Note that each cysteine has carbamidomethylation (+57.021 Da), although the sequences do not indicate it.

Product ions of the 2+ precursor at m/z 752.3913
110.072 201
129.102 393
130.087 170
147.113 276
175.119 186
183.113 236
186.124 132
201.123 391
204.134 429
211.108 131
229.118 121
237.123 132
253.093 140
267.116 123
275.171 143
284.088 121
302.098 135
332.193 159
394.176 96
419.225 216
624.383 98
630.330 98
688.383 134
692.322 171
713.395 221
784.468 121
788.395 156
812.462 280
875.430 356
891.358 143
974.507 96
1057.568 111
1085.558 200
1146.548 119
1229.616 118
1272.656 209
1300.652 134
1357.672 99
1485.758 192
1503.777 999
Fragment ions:
  147.11 y1+
  204.13 y2+
  275.17 y3+
  332.19 y4+
  419.23 y5+
  692.32 y8+
  713.40 b6+
  812.46 b7+
  1085.56 b10+
  1229.62 b12+
  1300.65 b13+
  1357.67 b14+
  129.10 y1-H2O+
  130.09 y1-NH3+
  186.12 y2-H2O+
  784.47 a7+
  1057.57 a10+
  1272.66 a13+
  1503.78 p+
Top hit: RDQSIIVSGESGAGK
Estimated probability: 99%
Mods: none
Chemical formula: C61H106N20O24
Calculated monoisotopic mass: 1502.7689 Da
Precursor error: -0.6 ppm
Bond coverage: 7 of 14
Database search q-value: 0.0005

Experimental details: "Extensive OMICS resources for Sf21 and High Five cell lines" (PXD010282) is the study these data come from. The study covers Spodoptera frugiperda and Trichoplusia ni. Experimental condition: strain: Sf21; material: cells; extract: tryptic peptides, high pH reversed-phase prefractionated; method: MaxQuant Andromeda peak list, HCD FTMS. Enzymatic digestion was performed using trypsin. Fragments with a clear isotope pattern were recalculated as singly charged ions.